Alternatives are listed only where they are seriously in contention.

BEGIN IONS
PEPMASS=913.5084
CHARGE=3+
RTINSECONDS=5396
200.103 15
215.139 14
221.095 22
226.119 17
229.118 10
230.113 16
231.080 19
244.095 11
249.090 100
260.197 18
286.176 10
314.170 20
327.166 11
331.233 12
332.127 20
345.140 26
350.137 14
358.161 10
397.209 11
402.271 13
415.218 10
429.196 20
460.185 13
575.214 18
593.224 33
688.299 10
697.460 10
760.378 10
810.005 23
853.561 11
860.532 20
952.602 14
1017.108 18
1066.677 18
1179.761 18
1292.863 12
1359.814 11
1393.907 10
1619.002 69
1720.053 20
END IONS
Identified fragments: 260.197 y2 +IK; 331.233 y3 +A; 402.271 y4 +A; 697.460 y7 +PVV; 853.561 y8 +R; 1066.677 y10 +NV; 1179.761 y11 +I; 1292.863 y12 +L; 1393.907 y13 +T; 1619.002 y15 +PQ; 810.005 y15^2; 1720.053 y16 +T; 860.532 y16^2; 952.602 y18^2 +AI; 1017.108 y19^2 +E; 249.090 b2 +M[+15.9949]T; 350.137 b3 +T; 593.224 b5 +QD; 231.080 b2-H2O; 332.127 b3-H2O; 460.185 b4-H2O; 575.214 b5-H2O; 688.299 b6-H2O; 221.095 a2; 215.139 internal IT; 226.119 internal PQ; 229.118 internal DI; 230.113 internal TQ; 244.095 internal QD; 286.176 internal AIT; 314.170 internal IEA; 327.166 internal TPQ; 345.140 internal TQD; 358.161 internal DIE; 415.218 internal EAIT; 429.196 internal DIEA
Putative peptide: M[+15.9949]TTQDIEAITPQTLINVRPVVAAIK (confidence 0.99)
Formula: C120H208N32O38S
Theoretical neutral mass: 2737.5048 Da
Precursor mass error: -0.5 ppm
Matched intensity: 94%
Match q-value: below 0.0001

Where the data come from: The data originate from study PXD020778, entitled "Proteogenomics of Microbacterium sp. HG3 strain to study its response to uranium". Sample organism: Microbacterium sp. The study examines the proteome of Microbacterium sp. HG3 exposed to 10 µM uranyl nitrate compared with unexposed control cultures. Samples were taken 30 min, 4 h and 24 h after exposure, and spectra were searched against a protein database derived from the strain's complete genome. Conditions of this sample: strain: HG3. The protease used was trypsin. MS/MS acquired on Q Exactive HF.